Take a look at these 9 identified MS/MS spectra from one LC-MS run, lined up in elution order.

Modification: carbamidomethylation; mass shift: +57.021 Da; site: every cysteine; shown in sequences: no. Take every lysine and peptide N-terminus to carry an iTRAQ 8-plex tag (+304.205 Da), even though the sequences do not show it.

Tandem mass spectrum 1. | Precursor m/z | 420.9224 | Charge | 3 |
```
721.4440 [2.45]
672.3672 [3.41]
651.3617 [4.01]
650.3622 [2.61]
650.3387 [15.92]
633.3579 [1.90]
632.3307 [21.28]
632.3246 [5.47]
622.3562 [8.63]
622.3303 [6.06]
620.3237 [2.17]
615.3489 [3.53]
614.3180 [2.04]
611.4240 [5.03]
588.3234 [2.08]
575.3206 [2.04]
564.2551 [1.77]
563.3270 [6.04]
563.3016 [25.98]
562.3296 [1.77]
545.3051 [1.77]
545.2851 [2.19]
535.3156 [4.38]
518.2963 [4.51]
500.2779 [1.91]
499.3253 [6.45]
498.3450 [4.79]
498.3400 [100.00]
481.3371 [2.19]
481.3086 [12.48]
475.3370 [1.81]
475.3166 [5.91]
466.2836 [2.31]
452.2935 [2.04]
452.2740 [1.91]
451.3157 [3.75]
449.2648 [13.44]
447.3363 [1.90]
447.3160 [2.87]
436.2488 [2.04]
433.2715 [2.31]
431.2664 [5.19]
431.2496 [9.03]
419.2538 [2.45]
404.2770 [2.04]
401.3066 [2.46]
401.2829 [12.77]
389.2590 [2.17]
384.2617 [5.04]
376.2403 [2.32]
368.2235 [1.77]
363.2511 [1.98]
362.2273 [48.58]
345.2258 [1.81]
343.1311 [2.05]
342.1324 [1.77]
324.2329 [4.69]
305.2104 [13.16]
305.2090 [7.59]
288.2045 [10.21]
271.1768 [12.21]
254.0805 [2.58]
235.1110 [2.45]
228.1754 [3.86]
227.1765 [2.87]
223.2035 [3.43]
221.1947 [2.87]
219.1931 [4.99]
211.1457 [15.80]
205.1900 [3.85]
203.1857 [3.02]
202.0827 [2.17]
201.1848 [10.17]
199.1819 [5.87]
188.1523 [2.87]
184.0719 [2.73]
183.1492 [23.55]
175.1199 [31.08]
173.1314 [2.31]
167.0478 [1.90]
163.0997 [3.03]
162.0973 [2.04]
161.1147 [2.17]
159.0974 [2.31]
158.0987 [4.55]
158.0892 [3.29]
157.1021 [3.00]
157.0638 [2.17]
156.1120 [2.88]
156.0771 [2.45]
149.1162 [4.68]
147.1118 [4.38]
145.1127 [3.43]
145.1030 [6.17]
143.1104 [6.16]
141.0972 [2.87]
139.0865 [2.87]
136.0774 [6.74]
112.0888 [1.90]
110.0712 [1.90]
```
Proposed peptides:
  GSNSLPLLR (confidence 99%)
What each peak is: {"175.12": "y1", "183.15": "int(LP-CO)", "184.07": "int(SN-H2O)", "199.18": "int(LL-CO)", "202.08": "int(SN)", "211.15": "int(LP)", "227.18": "int(LL)", "271.18": "y2-NH3", "288.20": "y2", "305.21": "intact tag", "362.23": "b1", "384.26": "y3-NH3", "401.28": "y3", "431.25": "b2-H2O", "449.26": "b2", "481.31": "y4-NH3", "498.34": "y4", "535.32": "a3", "545.31": "b3-H2O", "563.30": "b3", "611.42": "y5", "632.33": "b4-H2O", "650.34": "b4"}

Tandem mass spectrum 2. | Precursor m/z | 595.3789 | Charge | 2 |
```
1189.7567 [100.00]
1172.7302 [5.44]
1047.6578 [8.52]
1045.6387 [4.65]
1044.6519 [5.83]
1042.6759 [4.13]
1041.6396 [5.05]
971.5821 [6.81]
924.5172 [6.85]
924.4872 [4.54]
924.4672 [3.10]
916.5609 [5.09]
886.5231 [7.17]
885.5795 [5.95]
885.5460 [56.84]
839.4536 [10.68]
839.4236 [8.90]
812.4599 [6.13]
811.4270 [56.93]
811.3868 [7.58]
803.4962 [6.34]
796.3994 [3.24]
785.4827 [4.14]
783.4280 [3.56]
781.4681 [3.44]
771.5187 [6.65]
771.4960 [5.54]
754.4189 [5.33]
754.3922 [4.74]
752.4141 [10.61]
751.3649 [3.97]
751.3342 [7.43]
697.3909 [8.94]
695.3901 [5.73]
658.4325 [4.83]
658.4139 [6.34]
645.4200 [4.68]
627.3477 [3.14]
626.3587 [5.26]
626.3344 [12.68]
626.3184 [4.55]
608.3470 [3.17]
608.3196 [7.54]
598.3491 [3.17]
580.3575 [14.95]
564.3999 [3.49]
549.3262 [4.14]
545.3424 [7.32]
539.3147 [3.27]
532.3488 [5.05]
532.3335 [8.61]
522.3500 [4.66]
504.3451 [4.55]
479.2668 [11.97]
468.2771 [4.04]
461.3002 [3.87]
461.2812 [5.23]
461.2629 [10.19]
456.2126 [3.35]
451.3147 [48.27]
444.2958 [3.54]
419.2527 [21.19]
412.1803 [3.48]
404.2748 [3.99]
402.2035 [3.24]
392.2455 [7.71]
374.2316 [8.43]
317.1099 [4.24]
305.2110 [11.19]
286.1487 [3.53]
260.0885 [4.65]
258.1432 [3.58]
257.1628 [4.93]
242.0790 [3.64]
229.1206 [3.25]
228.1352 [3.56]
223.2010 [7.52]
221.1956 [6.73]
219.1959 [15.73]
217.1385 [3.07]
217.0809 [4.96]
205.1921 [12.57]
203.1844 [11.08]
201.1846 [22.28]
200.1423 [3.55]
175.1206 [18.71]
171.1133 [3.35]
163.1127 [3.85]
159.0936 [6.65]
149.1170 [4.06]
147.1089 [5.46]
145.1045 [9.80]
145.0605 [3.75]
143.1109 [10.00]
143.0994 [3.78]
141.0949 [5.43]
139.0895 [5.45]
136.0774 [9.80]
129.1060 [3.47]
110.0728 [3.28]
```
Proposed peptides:
  NLLTGLVR (confidence 90%)
What each peak is: {"175.12": "y1", "257.16": "y2-NH3", "305.21": "intact tag", "419.25": "b1", "444.30": "y4", "504.35": "a2", "532.33": "b2", "545.34": "y5", "645.42": "b3", "658.43": "y6", "771.52": "y7", "785.48": "b5-H2O", "803.50": "b5", "916.56": "b6", "1189.76": "p"}

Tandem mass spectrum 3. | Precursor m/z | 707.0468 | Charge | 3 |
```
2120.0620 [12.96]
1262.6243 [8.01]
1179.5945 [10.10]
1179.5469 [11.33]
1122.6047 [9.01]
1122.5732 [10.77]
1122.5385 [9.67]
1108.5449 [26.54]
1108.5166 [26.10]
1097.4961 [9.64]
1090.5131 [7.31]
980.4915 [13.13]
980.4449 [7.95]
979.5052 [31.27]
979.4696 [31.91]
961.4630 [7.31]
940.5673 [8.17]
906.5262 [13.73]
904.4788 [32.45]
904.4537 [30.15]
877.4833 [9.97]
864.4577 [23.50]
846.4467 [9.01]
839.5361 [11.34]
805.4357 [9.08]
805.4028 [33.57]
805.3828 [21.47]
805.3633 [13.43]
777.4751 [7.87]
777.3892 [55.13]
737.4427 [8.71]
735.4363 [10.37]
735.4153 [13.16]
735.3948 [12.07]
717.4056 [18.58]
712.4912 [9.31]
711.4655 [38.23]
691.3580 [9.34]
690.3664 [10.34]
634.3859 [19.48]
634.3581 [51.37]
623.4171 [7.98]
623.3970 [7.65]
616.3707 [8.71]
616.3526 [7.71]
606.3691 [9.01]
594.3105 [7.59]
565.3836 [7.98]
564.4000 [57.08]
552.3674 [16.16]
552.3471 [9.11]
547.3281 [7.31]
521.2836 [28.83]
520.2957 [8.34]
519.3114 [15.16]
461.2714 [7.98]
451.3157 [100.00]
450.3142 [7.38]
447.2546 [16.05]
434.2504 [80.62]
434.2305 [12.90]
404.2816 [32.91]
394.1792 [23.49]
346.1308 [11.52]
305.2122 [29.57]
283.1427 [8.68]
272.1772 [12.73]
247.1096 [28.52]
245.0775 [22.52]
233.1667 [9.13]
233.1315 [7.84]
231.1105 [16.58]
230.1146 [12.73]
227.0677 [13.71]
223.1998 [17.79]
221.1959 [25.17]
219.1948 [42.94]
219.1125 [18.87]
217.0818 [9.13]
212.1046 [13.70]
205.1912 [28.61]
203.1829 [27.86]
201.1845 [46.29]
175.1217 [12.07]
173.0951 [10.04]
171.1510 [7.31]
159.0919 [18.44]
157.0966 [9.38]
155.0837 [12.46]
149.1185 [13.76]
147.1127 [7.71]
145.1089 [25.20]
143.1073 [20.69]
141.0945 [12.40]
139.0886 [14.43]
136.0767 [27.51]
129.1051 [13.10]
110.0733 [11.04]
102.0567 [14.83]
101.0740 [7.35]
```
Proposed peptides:
  ESLTEDEATQFLK (confidence 99%)
What each peak is: {"305.21": "intact tag", "434.25": "b1", "451.32": "y1", "521.28": "b2", "564.40": "y2", "606.37": "a3", "616.35": "b3-H2O", "634.36": "b3", "711.47": "y3", "717.41": "b4-H2O", "735.42": "b4", "839.54": "y4", "846.45": "b5-H2O", "864.46": "b5", "940.57": "y5", "961.46": "b6-H2O", "979.47": "b6", "1090.51": "b7-H2O", "1108.54": "b7", "1179.55": "b8", "1262.62": "b9-H2O"}

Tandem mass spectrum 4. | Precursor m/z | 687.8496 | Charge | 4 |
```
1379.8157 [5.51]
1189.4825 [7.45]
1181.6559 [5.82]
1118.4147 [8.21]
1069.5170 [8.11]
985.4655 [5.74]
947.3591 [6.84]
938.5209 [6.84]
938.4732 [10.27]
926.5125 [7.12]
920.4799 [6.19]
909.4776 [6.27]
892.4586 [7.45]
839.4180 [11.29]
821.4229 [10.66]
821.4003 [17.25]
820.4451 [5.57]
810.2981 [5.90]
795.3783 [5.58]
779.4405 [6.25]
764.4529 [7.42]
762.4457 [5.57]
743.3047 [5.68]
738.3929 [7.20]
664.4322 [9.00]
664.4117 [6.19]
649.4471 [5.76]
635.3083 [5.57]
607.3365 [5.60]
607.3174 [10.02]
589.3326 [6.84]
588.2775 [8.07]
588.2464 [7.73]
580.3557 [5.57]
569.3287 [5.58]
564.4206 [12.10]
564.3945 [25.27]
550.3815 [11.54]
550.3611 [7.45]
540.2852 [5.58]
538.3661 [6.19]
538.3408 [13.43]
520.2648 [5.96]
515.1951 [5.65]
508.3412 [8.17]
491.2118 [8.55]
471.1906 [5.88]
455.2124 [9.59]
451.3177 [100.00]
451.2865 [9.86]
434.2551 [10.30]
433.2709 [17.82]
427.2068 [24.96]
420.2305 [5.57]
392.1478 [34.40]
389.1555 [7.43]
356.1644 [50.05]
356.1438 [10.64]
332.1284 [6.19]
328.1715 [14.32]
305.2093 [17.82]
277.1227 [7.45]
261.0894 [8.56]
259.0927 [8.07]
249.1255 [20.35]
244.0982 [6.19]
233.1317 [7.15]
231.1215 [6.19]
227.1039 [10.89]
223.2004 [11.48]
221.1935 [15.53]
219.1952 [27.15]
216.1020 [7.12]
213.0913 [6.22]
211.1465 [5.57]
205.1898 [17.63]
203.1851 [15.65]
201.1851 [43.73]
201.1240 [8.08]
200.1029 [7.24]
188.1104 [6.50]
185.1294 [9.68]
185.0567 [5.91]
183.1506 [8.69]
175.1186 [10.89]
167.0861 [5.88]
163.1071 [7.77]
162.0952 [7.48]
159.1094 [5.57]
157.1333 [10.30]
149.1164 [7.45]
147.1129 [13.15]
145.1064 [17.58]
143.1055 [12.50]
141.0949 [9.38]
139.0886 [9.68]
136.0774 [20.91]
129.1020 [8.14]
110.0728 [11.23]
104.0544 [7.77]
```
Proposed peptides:
  QSSMTVMEAQESPLFNNVK (confidence 90%)
What each peak is: {"104.05": "imm(M)", "305.21": "intact tag", "433.27": "b1", "451.32": "y1", "550.38": "y2", "589.33": "b3-H2O", "607.34": "b3", "664.43": "y3", "821.42": "b5-H2O", "839.42": "b5", "920.48": "b6-H2O", "938.47": "b6", "1069.52": "b7"}

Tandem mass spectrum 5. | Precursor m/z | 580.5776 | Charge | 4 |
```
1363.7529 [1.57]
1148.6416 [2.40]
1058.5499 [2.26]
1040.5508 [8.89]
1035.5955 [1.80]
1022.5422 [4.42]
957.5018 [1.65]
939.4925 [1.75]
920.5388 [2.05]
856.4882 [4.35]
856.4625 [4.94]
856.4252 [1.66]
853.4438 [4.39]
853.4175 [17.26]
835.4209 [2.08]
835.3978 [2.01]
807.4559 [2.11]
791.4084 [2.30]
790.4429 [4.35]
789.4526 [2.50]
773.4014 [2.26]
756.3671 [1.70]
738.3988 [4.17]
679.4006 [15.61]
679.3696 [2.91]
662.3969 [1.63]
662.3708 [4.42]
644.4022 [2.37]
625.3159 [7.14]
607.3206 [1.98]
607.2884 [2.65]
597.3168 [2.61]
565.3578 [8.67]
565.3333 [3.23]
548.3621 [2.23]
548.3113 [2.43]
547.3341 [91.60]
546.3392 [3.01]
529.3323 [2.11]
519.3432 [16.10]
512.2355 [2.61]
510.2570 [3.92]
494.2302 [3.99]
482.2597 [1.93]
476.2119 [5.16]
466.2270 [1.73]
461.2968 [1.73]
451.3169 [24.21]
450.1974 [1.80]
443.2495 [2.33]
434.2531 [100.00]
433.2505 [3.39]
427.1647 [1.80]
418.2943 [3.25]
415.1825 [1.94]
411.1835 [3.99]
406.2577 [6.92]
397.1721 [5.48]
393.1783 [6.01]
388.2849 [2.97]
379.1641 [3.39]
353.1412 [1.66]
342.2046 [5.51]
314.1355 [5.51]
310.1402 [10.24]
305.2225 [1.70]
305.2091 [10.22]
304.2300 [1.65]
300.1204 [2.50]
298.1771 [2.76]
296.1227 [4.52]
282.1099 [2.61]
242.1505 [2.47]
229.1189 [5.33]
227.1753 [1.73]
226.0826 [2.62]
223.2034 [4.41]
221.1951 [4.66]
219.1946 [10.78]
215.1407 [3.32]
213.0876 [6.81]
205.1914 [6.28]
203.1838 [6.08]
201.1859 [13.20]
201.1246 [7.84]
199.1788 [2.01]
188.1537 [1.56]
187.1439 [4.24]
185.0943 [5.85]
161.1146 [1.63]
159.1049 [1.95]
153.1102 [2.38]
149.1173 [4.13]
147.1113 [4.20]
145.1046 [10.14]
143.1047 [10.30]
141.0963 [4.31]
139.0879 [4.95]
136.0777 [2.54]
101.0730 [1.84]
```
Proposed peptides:
  ELPPDTTLLDLQNNK (confidence 99%)
What each peak is: {"199.18": "int(LL-CO)", "227.18": "int(LL)", "305.21": "intact tag", "406.26": "a1", "411.18": "int(PPDT)", "434.25": "b1", "443.25": "int(TLLD)", "451.32": "y1", "519.34": "a2", "529.33": "b2-H2O", "547.33": "b2", "565.36": "y2", "625.32": "int(PPDTTL)", "662.37": "y3-NH3", "679.40": "y3", "790.44": "y4-NH3", "807.46": "y4", "856.46": "b5", "920.54": "y5", "939.49": "b6-H2O", "957.50": "b6", "1040.55": "b7-H2O", "1058.55": "b7", "1148.64": "y7"}

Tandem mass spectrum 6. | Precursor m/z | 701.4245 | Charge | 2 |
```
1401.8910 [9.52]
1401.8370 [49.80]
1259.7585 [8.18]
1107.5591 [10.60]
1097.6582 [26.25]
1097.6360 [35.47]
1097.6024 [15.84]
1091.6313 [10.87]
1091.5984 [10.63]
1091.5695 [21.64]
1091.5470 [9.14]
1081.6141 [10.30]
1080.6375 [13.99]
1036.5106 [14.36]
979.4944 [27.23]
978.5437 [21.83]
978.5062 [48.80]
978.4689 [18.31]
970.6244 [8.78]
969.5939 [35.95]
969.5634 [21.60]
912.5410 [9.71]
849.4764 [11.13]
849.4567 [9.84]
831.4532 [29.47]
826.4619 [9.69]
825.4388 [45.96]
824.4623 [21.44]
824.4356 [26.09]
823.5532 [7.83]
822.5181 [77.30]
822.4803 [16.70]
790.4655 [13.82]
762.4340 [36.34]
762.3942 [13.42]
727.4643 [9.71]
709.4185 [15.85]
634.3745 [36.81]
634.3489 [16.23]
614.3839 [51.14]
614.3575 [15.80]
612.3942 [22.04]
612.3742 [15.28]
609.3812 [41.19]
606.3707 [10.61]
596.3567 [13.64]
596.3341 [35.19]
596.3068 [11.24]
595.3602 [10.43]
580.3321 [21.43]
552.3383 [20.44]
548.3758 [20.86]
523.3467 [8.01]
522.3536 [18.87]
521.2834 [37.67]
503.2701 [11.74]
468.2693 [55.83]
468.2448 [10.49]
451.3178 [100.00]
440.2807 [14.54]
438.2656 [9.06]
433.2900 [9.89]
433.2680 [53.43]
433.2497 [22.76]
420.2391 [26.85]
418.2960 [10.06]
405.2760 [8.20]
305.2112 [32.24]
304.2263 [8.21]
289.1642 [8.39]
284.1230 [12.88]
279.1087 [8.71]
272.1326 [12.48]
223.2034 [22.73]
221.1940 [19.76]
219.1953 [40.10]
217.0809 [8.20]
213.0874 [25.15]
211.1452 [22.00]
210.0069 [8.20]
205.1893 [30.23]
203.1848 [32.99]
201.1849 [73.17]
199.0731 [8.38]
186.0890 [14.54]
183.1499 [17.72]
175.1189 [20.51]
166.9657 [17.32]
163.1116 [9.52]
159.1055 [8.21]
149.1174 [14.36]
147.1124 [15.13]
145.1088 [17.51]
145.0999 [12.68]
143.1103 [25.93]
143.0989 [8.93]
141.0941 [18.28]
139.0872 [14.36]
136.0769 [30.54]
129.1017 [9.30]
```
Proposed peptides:
  QFPIPLINR (confidence 90%)
What each peak is: {"175.12": "y1", "272.13": "y2-NH3", "289.16": "y2", "305.21": "intact tag", "405.28": "a1", "433.27": "b1", "552.34": "a2", "580.33": "b2", "595.36": "y5-NH3", "612.37": "y5", "790.47": "b4", "822.52": "y7", "969.59": "y8", "1401.84": "p"}

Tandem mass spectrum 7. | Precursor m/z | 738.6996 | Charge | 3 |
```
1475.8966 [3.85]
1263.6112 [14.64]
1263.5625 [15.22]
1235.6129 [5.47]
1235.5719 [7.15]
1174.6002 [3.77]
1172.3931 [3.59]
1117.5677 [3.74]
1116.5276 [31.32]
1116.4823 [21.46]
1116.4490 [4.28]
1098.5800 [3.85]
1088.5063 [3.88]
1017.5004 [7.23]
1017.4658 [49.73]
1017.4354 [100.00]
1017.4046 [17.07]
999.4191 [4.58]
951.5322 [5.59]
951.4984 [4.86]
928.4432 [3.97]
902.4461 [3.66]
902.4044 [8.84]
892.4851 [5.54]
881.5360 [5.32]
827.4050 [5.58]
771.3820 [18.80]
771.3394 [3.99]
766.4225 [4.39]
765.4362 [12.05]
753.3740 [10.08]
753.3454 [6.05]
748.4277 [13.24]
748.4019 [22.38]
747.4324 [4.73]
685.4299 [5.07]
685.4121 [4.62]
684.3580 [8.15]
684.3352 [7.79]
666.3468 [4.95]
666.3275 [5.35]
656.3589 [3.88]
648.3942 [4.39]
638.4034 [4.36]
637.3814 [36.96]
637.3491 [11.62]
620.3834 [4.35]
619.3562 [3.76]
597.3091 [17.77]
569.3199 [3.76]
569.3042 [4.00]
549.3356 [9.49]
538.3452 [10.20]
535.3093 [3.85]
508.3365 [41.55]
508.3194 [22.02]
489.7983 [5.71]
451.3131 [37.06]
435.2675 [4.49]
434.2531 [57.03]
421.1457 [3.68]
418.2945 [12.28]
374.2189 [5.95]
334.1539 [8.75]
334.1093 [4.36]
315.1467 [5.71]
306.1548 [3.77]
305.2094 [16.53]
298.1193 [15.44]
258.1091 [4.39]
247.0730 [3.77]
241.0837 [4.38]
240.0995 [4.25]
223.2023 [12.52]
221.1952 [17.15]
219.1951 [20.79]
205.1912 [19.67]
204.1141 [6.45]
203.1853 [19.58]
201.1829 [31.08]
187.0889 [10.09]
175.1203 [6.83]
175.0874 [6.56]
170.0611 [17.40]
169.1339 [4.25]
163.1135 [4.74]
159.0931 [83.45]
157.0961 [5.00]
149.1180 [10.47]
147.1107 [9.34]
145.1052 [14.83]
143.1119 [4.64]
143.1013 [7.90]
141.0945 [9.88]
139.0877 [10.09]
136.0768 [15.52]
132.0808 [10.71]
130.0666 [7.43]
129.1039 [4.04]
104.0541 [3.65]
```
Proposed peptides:
  EYSSMDVFWQEGK (confidence 99%)
What each peak is: {"104.05": "imm(M)", "136.08": "imm(Y)", "159.09": "imm(W)", "247.07": "int(MD)", "258.11": "int(QE)", "305.21": "intact tag", "334.15": "int(FW)", "374.22": "y4-H2O^2+", "434.25": "b1", "451.31": "y1", "508.34": "y2", "569.32": "a2", "597.31": "b2", "637.38": "y3", "656.36": "a3", "666.35": "b3-H2O", "684.36": "b3", "747.43": "y4-H2O", "748.40": "y4-NH3", "753.37": "b4-H2O", "765.44": "y4", "771.38": "b4", "951.53": "y5", "1017.44": "b6", "1098.58": "y6", "1116.53": "b7", "1263.61": "b8"}

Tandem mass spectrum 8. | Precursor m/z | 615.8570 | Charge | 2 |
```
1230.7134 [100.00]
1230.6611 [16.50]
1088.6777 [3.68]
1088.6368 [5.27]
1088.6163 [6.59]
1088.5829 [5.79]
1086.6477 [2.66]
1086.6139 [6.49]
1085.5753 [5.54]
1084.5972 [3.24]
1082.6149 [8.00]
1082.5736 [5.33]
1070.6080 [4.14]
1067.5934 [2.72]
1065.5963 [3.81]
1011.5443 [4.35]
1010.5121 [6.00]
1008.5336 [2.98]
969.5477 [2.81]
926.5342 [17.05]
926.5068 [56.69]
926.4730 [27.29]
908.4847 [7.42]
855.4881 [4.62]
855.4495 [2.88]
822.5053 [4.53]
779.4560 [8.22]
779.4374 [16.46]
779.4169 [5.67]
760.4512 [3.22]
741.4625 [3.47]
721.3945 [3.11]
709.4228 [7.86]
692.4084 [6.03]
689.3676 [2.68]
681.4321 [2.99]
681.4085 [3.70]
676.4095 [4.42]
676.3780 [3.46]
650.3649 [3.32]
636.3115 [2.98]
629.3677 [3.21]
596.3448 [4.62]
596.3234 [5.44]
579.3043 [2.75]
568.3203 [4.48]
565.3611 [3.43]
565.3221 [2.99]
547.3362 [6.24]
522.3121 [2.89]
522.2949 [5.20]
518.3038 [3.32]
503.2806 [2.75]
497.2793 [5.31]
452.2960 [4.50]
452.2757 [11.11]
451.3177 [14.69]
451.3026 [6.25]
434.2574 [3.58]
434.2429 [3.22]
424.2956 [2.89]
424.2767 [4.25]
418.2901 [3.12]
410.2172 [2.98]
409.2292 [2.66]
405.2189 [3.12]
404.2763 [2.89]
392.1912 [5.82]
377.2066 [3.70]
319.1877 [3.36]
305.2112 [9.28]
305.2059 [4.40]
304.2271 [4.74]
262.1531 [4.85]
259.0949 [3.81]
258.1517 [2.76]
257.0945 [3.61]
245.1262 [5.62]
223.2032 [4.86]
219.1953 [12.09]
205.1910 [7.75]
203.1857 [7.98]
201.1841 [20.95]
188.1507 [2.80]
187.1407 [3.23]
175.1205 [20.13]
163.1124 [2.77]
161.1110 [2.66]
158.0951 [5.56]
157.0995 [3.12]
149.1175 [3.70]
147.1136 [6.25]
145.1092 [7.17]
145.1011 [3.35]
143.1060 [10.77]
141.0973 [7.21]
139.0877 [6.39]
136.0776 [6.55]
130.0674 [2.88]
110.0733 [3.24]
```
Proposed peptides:
  FSGIIFSR (confidence 90%)
What each peak is: {"158.10": "y1-NH3", "175.12": "y1", "245.13": "y2-NH3", "262.15": "y2", "305.21": "intact tag", "392.19": "y3-NH3", "452.28": "b1", "522.29": "y4", "596.34": "b3", "692.41": "y6", "709.42": "b4", "779.44": "y7", "822.51": "b5", "1230.71": "p"}

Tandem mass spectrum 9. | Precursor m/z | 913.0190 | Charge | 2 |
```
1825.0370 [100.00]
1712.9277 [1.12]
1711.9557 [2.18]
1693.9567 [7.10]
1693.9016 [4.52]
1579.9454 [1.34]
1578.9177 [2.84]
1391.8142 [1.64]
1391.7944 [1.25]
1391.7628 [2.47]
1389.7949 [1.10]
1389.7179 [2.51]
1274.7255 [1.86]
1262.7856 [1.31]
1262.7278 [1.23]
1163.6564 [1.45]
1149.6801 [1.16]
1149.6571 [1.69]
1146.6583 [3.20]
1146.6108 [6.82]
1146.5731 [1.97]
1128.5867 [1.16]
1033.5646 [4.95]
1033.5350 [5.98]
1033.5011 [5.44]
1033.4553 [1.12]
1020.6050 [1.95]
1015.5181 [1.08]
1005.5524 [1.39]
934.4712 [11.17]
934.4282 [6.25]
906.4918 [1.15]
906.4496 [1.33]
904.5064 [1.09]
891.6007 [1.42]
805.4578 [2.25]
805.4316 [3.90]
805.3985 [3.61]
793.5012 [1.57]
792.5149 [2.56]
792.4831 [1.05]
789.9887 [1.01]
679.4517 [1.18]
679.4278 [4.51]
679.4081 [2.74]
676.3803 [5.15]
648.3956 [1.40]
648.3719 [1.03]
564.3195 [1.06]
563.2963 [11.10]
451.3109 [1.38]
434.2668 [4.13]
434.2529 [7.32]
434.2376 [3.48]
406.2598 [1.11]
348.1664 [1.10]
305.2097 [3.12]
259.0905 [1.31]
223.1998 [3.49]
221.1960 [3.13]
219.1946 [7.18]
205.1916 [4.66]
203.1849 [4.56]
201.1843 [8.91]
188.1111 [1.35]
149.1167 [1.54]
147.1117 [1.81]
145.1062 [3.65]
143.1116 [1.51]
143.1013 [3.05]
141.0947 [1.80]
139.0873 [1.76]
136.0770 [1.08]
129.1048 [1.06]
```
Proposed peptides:
  EELEEVIKDI (confidence 99%)
What each peak is: {"305.21": "intact tag", "406.26": "a1", "434.25": "b1", "563.30": "b2", "648.40": "a3", "676.38": "b3", "679.43": "y3", "792.51": "y4", "805.43": "b4", "904.51": "p-NH3^2+", "934.47": "b5", "1015.52": "b6-H2O", "1020.61": "y6", "1033.54": "b6", "1128.59": "b7-H2O", "1146.61": "b7", "1149.66": "y7", "1262.73": "y8", "1391.79": "y9", "1578.92": "b8", "1693.96": "b9", "1825.04": "p"}

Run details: This sample is of Felis catus origin. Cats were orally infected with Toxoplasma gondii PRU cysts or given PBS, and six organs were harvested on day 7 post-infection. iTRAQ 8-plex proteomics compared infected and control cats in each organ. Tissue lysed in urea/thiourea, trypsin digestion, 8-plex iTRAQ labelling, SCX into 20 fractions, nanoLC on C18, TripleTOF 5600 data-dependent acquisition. Experimental condition: time: 7 days post-infection. Enzymatic digestion was performed using trypsin. Spectra from TripleTOF 5600.